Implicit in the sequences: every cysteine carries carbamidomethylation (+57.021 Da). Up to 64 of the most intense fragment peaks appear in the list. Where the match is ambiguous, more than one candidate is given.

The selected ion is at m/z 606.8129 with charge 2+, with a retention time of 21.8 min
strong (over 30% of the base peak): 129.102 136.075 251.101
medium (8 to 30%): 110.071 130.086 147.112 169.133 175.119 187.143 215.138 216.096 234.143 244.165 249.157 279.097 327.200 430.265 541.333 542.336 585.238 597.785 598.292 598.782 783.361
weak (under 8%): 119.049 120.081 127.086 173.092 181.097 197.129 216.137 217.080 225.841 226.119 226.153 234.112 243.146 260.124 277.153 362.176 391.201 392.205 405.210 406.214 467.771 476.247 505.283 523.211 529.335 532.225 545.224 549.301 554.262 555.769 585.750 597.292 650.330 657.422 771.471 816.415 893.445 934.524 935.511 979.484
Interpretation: DYYNKVPVSK
Reliability: 99%
Elemental formula: C56H85N13O17
Monoisotopic mass: 1211.6186 Da
Intensity explained: 53%
Bonds covered: 8 of 9
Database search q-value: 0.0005
Protein match: Protein polybromo-1 (PBRM1, Q86U86)
Position in protein: 1021-1030
Measured neutral mass: 1211.611 Da
Order not shown by the fragments: P7-V8
Peak labels: y1 147.112, y2 234.143, y4 430.265, y5 529.335, y6 657.422, y7 771.471, y8 934.524, y8++ 467.771, y9++ 549.301, b2 279.097, b6 783.361, b8 979.484, y1-H2O 129.102, y1-NH3 130.086, y2-H2O 216.137, a2 251.101, p-NH3++ 598.292, internal VP-CO 169.133, internal VP 197.129, internal NK 243.146, imm Y 136.075

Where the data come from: This sample is of Homo sapiens origin. Conditions of this sample: strain: Expi293F; material: purified recombinant PBAF complex bound to acetylated nucleosome; treatment: DSS cross-linking with ADP-BeF3. The protein sample was treated with trypsin for digestion. The instrument was Q Exactive, and the fragmentation method was HCD.